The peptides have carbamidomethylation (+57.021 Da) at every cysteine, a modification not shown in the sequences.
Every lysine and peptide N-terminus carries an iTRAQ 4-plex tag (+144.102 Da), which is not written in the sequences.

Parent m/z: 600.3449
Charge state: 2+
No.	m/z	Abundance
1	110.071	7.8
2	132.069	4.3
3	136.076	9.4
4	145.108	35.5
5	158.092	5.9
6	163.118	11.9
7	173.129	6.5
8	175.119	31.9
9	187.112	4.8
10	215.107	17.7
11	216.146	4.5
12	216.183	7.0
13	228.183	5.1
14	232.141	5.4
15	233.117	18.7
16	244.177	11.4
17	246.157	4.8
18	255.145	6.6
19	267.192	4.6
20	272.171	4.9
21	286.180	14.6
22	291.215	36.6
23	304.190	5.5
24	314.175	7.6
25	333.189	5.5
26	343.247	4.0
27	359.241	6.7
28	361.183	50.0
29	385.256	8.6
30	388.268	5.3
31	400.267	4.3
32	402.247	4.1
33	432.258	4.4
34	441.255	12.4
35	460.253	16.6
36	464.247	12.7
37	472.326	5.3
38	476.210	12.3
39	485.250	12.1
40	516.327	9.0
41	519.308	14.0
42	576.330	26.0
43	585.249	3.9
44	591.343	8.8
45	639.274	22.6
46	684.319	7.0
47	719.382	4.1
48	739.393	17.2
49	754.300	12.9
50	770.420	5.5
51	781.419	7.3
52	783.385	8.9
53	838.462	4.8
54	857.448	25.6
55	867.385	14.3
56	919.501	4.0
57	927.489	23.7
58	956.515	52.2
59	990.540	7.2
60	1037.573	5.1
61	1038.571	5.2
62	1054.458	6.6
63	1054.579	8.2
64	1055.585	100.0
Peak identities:
cleaved tag 145.108
a1 216.183
b1 244.177
y1 291.215
y4-18^2+ 333.189
b2 343.247
y2-17 402.247
precursor-18^2+ 591.343
y5 770.420
b6 781.419
y6 857.448
y7 956.515
Peptide candidates: {"VVSSIEQK with a sodium ion in place of a proton (+21.982 Da); the site is not settled": "high"}
Precursor neutral mass: 1198.675 Da

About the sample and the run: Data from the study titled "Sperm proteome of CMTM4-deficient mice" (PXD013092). This sample is of Mus musculus origin. The sample: material: sperm; itraq mix: Cmtm4 knockout and wild type. The protein sample was treated with trypsin for digestion. The data come from Q Exactive.